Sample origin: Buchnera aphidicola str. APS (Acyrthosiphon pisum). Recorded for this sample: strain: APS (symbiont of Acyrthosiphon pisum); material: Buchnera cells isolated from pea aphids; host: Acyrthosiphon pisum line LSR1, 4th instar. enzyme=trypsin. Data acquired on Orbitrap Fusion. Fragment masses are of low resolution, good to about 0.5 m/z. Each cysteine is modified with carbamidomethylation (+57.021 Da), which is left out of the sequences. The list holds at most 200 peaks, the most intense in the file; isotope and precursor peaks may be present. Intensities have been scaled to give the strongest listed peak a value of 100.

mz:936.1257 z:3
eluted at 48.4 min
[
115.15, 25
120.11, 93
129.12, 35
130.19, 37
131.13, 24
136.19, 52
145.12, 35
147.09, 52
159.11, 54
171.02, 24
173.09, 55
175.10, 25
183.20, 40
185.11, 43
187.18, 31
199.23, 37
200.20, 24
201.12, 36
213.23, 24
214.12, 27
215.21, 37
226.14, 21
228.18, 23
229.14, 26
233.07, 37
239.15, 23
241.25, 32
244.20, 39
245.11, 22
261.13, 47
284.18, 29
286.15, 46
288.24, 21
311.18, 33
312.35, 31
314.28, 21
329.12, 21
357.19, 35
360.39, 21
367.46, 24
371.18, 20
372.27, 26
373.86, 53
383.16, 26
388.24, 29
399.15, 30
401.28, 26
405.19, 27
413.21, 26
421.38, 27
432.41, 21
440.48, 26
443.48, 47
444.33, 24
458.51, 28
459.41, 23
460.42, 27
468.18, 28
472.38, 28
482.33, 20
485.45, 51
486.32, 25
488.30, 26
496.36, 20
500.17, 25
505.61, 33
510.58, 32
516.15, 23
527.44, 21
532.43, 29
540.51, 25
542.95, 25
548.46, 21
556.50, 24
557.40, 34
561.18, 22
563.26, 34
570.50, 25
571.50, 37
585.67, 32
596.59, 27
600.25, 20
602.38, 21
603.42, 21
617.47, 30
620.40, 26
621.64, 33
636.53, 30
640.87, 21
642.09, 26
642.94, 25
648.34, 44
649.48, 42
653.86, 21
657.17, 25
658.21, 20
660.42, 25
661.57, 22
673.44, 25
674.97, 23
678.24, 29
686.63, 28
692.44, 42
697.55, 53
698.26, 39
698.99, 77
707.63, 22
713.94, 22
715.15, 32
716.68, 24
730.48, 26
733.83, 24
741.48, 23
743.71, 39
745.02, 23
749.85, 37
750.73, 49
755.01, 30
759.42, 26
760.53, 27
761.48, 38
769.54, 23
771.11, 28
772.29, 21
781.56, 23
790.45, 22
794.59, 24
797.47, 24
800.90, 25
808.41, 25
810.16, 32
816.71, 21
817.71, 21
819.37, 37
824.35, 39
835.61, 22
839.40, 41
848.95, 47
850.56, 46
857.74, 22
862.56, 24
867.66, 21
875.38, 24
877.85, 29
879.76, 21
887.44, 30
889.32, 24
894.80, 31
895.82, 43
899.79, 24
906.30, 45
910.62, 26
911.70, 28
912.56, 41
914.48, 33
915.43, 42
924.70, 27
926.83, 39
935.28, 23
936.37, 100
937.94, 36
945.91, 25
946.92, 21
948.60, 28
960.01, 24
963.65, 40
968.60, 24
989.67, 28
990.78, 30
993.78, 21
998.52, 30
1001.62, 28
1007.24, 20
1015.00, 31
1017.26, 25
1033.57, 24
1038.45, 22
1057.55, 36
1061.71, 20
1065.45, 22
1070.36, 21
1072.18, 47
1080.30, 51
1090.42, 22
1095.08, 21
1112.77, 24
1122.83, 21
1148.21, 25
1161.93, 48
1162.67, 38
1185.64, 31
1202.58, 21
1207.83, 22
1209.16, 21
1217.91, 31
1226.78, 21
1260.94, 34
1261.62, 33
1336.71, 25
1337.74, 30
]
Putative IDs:
* TALAQYQELAAFSQFSSDLDDTTRK	0.98
Modifications: none | Elemental formula: C122H188N32O44 | Calculated mass: 2805.3457 Da | Cleavages seen: 8 of 24 | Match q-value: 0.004 | Stretches of unproven order: T1-A2, Q5-Y6, Q7-A11, F12-F15, S16-D20, D21-R24
Fragment ions:
147.09 → y1
620.40 → y5
824.35 → y14²⁺
1080.30 → y19²⁺
173.09 → b2
286.15 → b3
357.19 → b4
648.34 → b6
835.61 → b15²⁺
129.12 → y1-H2O
488.30 → y4-NH3
145.12 → a2
120.11 → immonium F
136.19 → immonium Y